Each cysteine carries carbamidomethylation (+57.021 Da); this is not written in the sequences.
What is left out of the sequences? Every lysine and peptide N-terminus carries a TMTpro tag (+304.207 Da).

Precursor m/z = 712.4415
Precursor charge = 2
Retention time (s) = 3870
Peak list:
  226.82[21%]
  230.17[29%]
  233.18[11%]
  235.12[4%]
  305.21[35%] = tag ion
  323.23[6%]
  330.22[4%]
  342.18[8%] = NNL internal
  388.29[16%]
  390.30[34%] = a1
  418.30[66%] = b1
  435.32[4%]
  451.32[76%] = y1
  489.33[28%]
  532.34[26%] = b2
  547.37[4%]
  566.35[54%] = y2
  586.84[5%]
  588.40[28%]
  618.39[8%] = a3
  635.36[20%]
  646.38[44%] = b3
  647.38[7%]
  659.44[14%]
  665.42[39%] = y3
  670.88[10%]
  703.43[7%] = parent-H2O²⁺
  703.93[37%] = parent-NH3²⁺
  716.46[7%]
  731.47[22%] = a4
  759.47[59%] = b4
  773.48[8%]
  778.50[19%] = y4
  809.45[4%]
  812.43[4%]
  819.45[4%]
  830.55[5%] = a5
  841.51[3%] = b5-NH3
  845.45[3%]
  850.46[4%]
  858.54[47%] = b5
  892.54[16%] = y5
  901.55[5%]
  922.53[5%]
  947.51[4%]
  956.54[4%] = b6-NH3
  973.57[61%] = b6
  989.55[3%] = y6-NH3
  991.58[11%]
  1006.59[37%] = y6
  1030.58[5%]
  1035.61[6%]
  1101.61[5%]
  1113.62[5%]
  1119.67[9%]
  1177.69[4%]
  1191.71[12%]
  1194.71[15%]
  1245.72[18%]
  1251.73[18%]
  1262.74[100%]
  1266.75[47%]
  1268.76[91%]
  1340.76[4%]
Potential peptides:
  LNNLVDK [0.99]
PTMs: only the fixed ones
Molecular formula: C51[13C]14H112N12[15N]4O18
Calculated monoisotopic mass: 1422.8692 Da
Precursor error: -0.5 ppm
Share of listed intensity explained: 54%
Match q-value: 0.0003

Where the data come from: The digest was prepared with trypsin. Spectra from Orbitrap Fusion Lumos.